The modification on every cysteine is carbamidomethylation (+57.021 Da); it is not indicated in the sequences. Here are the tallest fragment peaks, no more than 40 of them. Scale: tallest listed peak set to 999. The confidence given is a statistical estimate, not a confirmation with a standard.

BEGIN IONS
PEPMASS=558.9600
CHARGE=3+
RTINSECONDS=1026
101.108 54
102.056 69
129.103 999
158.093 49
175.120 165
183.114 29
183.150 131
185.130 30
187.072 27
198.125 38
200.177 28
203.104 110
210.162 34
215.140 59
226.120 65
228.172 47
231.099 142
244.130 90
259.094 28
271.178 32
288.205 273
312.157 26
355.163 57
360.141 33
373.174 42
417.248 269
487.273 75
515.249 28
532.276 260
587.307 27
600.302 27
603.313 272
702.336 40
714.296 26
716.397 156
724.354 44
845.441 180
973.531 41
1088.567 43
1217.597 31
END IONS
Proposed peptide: KVTEEN(+0.98)KELAN(+0.98)ELR
Match confidence: 99%
Mods: deamidation on N6 and deamidation on N11
Molecular formula: C70H119N19O28
Monoisotopic mass: 1673.8472 Da
Mass error: +6.5 ppm
Protein match: Thrombospondin-1 (THBS1, P07996)
Position in protein: 300-313
Protein's organism: Homo sapiens
Order taken from the database: K1-V2, T3-E4
Fragment ions: {"a1+": 101.108, "imm E": 102.056, "y1-NH3+": 158.093, "y1+": 175.120, "internal LA": 185.130, "internal AN(+0.98)": 187.072, "a2+": 200.177, "internal TE-CO": 203.104, "b2-H2O+": 210.162, "b2+": 228.172, "internal TE": 231.099, "internal N(+0.98)K": 244.130, "internal EE": 259.094, "y2-NH3+": 271.178, "y2+": 288.205, "internal EN(+0.98)K-H2O": 355.163, "internal TEE": 360.141, "internal EN(+0.98)K": 373.174, "y3+": 417.248, "y8++": 487.273, "y4-NH3+": 515.249, "y4+": 532.276, "b5+": 587.307, "y10-H2O++": 600.302, "y5+": 603.313, "b6+": 702.336, "y6+": 716.397, "y12++": 724.354, "y7+": 845.441, "y8+": 973.531, "y9+": 1088.567, "y10+": 1217.597}

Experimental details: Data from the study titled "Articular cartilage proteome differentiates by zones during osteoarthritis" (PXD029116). Organism of origin: Homo sapiens. Sample conditions: material: articular cartilage; extract: middle zone. The peptides come from proteins digested with trypsin. Spectra from Q Exactive.